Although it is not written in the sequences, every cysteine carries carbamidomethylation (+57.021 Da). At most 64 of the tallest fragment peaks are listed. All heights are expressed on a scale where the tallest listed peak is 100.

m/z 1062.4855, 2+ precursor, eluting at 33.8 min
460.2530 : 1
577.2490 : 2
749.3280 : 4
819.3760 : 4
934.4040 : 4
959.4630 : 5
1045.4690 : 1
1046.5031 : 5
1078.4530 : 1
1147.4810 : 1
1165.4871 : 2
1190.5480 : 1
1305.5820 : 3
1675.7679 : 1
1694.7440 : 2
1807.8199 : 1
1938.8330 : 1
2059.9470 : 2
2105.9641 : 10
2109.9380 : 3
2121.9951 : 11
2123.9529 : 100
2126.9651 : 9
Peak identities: 460.2530 (y4); 749.3280 (y6 +CE); 959.4630 (y8 +PI); 1046.5031 (y9 +S); 1190.5480 (y11 +GS); 1305.5820 (y12 +D); 1694.7440 (y15 +M[+15.9949]Q[+0.9840]L); 1807.8199 (y16 +L); 577.2490 (b5); 819.3760 (b7 +Q[+0.9840]L); 934.4040 (b8 +D); 1078.4530 (b10 +GS); 1165.4871 (b11 +S); 1147.4810 (b11-H2O); 2123.9529 (parent)
Likeliest peptide: ANMLM[+15.9949]Q[+0.9840]LDGSSPICEDIGR
Certainty: 95%
Mods: oxidation on M5 and deamidation on Q6
Formula: C85H142N24O33S3
Theoretical neutral mass: 2122.9333 Da
Bond coverage: 9 of 18
Precursor neutral mass: 2122.956 Da
Residues the ladder does not order: A1-M3, Q6-L7, G9-S10, P12-I13, C14-E15, D16-R19

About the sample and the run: The sample is from Phytophthora nicotianae. Sample conditions: material: zoospore flagella membrane fraction; time: zoospore stage; medium: V8 liquid medium, then 2% water agar for 7 days, zoospores released in water; extract: membrane-enriched (Mem-PER), SDS-PAGE gel band in-gel tryptic digest. The protease used was trypsin. Data were collected on timsTOF Pro.